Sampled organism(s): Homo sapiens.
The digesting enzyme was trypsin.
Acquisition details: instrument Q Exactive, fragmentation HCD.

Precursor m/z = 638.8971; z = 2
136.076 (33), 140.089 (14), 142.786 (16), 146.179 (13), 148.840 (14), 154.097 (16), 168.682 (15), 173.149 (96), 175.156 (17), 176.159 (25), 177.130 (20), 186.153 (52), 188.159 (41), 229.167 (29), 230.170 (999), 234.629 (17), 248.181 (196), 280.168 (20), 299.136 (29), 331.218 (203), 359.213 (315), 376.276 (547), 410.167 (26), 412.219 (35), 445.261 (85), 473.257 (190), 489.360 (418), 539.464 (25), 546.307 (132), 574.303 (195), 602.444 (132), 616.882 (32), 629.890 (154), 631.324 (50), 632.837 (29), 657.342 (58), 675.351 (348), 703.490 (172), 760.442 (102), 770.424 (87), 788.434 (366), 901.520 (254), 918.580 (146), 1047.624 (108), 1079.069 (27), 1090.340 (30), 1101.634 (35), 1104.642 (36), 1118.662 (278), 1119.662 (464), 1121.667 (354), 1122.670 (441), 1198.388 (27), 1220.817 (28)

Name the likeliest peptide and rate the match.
{"(tmt)-ENTTLLK(tmt)": "99%"}

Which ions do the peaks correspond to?
376.276  y1
489.360  y2
602.444  y3
703.490  y4
918.580  y6
359.213  b1
473.257  b2
574.303  b3
675.351  b4
788.434  b5
901.520  b6
657.342  b4-H2O
770.424  b5-H2O
331.218  a1
445.261  a2
546.307  a3
760.442  a5
629.890  precursor-H2O 2+
230.170  intact tag

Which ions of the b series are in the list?
b1, b2, b3, b4, b5 and b6.

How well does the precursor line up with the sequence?
The expected m/z is 638.8975, making the error -0.6 ppm.

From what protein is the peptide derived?
Leiomodin-1 (LMOD1, P29536), residues 443 to 449.